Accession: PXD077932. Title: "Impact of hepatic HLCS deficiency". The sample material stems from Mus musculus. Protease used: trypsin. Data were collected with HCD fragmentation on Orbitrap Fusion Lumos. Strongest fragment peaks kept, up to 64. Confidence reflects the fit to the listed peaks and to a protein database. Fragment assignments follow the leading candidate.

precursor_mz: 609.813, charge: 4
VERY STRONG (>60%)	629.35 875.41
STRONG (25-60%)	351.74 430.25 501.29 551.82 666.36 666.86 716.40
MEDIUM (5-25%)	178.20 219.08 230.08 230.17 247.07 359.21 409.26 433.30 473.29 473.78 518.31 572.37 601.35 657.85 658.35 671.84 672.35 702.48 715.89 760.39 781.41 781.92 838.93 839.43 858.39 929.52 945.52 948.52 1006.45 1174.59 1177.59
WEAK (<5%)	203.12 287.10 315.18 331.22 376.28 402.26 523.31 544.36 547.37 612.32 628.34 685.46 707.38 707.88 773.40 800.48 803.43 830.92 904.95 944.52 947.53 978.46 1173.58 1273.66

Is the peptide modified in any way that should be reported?
Yes, the peptide bears a TMT 6/10/11-plex tag on the N-terminus and a TMT 6/10/11-plex tag on K18.

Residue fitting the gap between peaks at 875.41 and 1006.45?
Spacing 131.04 -> methionine (M), residue mass 131.04.

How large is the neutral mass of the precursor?
2435.223 Da = 4 × (m/z − 1.00728).

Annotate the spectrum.
int(MD-CO) at 219.08, int(ND) at 230.08, intact tag at 230.17, int(MD) at 247.07, int(NDG) at 287.10, a1+ at 331.22, y4++ at 351.74, b1+ at 359.21, y1+ at 376.28, a2+ at 402.26, y5++ at 409.26, b2+ at 430.25, y2+ at 433.30, a3+ at 473.29, y6++ at 473.78, b3+ at 501.29, y7++ at 523.31, y8++ at 551.82, y3-NH3+ at 572.37, a4+ at 601.35, b4-NH3+ at 612.32, b4+ at 629.35, y10-NH3++ at 657.85, y10-NH3++ 13C at 658.35, y10++ at 666.36, y10++ 13C at 666.86, y4-NH3+ at 685.46, y4+ at 702.48, y11-NH3++ at 707.38, y11-NH3++ 13C at 707.88, y11++ at 715.89, y11++ 13C at 716.40, b5+ at 760.39, y12++ at 781.41, y5-NH3+ at 800.48, y13++ at 838.93, y13++ 13C at 839.43, b6-NH3+ at 858.39, b6+ at 875.41, y6-NH3+ at 929.52, a7+ at 978.46, b7+ at 1006.45

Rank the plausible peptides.
[TMT6plex]-EAAQMDMVNDGVEDLRGK[TMT6plex]
Chance of being right: 0.99

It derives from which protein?
Glutathione S-transferase P 1 (Gstp1, P19157), residues 86 to 103.

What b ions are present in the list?
b1, b2, b3, b4, b5, b6 and b7.

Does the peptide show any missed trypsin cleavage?
The number of missed sites is 1: after R16.